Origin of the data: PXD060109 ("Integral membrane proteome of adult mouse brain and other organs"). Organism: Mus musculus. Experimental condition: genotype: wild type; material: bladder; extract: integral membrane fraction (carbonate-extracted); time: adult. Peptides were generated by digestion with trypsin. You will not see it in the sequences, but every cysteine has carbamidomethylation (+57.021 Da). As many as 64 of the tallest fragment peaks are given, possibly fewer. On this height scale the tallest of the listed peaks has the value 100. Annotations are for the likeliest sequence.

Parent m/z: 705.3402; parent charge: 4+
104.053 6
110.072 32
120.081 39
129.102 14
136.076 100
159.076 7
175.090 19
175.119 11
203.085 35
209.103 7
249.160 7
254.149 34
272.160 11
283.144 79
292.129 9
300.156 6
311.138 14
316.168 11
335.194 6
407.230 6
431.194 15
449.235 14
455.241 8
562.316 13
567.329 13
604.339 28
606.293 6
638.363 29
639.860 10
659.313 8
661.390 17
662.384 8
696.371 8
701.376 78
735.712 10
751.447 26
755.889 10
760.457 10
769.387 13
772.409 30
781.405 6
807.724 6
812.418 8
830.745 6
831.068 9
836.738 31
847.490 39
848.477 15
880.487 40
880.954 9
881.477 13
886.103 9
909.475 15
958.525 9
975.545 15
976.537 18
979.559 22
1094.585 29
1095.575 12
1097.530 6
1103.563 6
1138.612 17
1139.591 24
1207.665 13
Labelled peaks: 104.053 (M immonium) | 110.072 (H immonium) | 120.081 (F immonium) | 136.076 (Y immonium) | 159.076 (internal TG) | 175.119 (y1) | 209.103 (y3-NH3++) | 283.144 (a2) | 311.138 (b2) | 455.241 (y8++) | 606.293 (y11++) | 701.376 (y6) | 735.712 (y21+++) | 755.889 (y14++) | 769.387 (y22+++) | 772.409 (y7) | 807.724 (y23+++) | 812.418 (y15++) | 836.738 (y24+++) | 880.954 (y16++) | 909.475 (y8) | 1097.530 (y10)
Best candidate: YFSDTGGSDKHLVTVNGMHAPGLCVR 99%
Mods: only the fixed ones
Formula: C121H188N36O38S2
Theoretical neutral mass: 2817.3327 Da
Explained intensity: 44%
Cleavages seen: 13 of 25
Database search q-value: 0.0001
Source protein: Prostatic spermine-binding protein (Sbp, P15501)
Position in protein: 118-143
Taxon: Mus musculus
Precursor neutral mass: 2817.332 Da
Residues the ladder does not order: Y1-F2, G6-K10, V13-V15, G17-M18, P21-V25
Looks chimeric with: MALDVEIATYRK, 2+, precursor 705.38. Ions: 203.085 (b2) | 316.168 (b3) | 431.194 (b4) | 638.363 (y5) | 751.447 (y6) | 880.487 (y7) | 979.559 (y8) | 1094.585 (y9) | 1207.665 (y10)